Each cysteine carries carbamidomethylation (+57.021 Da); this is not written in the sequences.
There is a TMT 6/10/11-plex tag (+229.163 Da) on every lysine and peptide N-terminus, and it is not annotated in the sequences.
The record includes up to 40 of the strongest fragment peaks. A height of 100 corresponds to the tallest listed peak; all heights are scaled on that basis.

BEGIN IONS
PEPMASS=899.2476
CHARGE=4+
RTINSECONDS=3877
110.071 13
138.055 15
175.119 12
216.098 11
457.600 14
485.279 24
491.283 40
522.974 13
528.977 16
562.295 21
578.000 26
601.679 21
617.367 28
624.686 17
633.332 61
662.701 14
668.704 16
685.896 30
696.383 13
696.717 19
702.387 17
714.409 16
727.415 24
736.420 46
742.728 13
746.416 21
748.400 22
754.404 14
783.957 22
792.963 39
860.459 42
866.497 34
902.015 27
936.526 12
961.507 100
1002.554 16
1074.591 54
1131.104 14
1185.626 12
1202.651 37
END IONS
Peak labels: 175.12 [y1]; 562.30 [y5]; 633.33 [y6]; 746.42 [y7]; 860.46 [y8]; 961.51 [y9]; 1074.59 [y10]; 1202.65 [y11]; 617.37 [b7^2]; 685.90 [b8^2]; 457.60 [b8^3]; 736.42 [b9^2]; 491.28 [b9^3]; 792.96 [b10^2]; 528.98 [b10^3]; 866.50 [b11^2]; 578.00 [b11^3]; 902.02 [b12^2]; 601.68 [b12^3]; 1002.55 [b14^2]; 668.70 [b14^3]; 702.39 [b15^3]; 1185.63 [y11-17]; 727.42 [b9-18^2]; 783.96 [b10-18^2]; 936.53 [b13-18^2]; 1131.10 [b17-18^2]; 216.10 [internal NT]; 110.07 [immonium H]
Shortlist:
1. LDKFAAEHTIFASNTSSLQITNIANATTR (confidence 99%)
Modified residues: only the fixed ones
Theoretical neutral mass: 3592.9255 Da
Error: +9.9 ppm
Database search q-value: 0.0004
Protein match: Hydroxyacyl-coenzyme A dehydrogenase, mitochondrial (Hadh, Q61425)
Location: 134-162
Species: Mus musculus

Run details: The sample analysed here came from Mus musculus. The sample: strain: C57BL/6N; material: small intestine; extract: glycopeptide enriched (ZIC-HILIC); sex: 5 male and 5 female mice plus pooled reference in one TMT set. The protease here was trypsin. Which instrument and fragmentation? Orbitrap Exploris 240 and HCD.